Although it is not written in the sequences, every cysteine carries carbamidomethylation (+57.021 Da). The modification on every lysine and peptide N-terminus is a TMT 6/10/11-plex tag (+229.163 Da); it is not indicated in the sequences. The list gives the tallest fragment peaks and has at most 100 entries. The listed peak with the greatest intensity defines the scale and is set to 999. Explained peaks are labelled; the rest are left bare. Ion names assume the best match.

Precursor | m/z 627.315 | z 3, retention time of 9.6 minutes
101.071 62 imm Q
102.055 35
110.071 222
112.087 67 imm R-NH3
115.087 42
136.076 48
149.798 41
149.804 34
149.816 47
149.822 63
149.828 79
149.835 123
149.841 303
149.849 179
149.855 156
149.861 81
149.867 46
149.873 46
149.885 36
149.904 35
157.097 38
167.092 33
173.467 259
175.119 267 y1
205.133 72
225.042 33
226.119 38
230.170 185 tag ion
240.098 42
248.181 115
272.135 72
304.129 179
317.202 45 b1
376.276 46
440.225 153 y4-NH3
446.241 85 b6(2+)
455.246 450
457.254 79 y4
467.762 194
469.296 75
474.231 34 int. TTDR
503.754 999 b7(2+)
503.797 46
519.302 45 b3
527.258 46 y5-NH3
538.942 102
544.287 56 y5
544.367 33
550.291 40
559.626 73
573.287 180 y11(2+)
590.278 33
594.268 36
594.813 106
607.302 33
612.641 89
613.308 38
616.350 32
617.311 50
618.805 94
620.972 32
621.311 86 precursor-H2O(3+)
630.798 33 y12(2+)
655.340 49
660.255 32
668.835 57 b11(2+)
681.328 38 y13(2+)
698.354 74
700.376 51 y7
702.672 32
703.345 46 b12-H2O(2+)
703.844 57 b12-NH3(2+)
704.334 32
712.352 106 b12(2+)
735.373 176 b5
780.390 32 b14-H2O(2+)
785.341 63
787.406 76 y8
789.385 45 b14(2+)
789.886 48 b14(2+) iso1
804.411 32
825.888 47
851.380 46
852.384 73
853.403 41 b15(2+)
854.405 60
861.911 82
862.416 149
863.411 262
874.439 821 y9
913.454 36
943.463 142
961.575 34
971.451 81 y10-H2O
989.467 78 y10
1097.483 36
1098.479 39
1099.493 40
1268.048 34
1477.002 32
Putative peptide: STTTDRN(+0.98)SSGVSPGQR
Chance of being right: 99%
Next best: none
Mods: deamidation on N7; Explained intensity: 43%; Backbone bonds with an ion: 12 of 15; Organism: Chaetomium thermophilum; Measured neutral mass: 1878.923 Da; Residues whose order the peaks leave open: G10-V11, P13-G14

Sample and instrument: Sample origin: Thermochaetoides thermophila. Sample conditions: strain: CGMCC 3.17990; material: mycelium; medium: CCM medium; time: 3 days growth; temperature: 30, 50 and 55 °C mixed in one TMT set; fraction: 3. The protease used was trypsin. The fragmentation method was HCD, and the measurements were made on Q Exactive Plus.